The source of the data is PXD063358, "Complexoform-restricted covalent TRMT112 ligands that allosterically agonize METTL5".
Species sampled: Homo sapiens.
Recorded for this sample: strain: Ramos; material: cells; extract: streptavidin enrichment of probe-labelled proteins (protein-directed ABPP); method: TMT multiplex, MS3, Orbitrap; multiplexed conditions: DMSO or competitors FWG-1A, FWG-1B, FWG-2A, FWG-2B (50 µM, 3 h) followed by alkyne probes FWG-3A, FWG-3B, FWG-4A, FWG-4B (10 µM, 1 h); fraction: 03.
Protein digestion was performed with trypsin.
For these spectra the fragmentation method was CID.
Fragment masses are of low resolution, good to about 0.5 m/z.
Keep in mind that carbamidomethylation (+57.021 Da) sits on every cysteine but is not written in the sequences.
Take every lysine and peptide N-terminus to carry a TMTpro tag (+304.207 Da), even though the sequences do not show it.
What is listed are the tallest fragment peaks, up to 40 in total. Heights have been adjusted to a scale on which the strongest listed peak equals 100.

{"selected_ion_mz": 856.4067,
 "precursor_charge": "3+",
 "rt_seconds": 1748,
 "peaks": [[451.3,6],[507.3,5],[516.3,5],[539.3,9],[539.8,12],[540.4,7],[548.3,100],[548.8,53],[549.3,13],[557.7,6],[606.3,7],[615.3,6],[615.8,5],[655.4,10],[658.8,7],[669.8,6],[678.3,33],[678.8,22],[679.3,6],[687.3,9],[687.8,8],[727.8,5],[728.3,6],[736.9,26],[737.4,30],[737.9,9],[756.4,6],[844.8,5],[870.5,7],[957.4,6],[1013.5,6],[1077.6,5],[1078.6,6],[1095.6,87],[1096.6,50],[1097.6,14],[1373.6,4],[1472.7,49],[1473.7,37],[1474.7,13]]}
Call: SESEM(ox)ETDSGVPQNTGM(ox)K (prob. 99%)
Modified residues: oxidation on M5 and oxidation on M17 | Chemical formula: C91[13C]14H173N23[15N]4O42S2 | Calculated monoisotopic mass: 2566.2024 Da | Error: -1.6 ppm | Protein match: La-related protein 7 (LARP7, Q4G0J3) | Protein positions: 411-428 | Observed mass: 2566.198 Da | Stretches of unproven order: S1-E4, M5-E6, T7-D8, P12-Q13, G16-M17
Peak assignments: 451.3 -> y1, 655.4 -> y3, 756.4 -> y4, 870.5 -> y5, 1095.6 -> y7, 548.3 -> y7(2+), 669.8 -> y10(2+), 737.4 -> b4, 1013.5 -> b6, 507.3 -> b6(2+), 615.3 -> b8(2+), 658.8 -> b9(2+), 1373.6 -> b10, 687.3 -> b10(2+), 1472.7 -> b11, 736.9 -> b11(2+), 1077.6 -> y7-H2O, 1078.6 -> y7-NH3, 678.3 -> b10-H2O(2+), 1096.6 -> y7+i, 1473.7 -> b11+i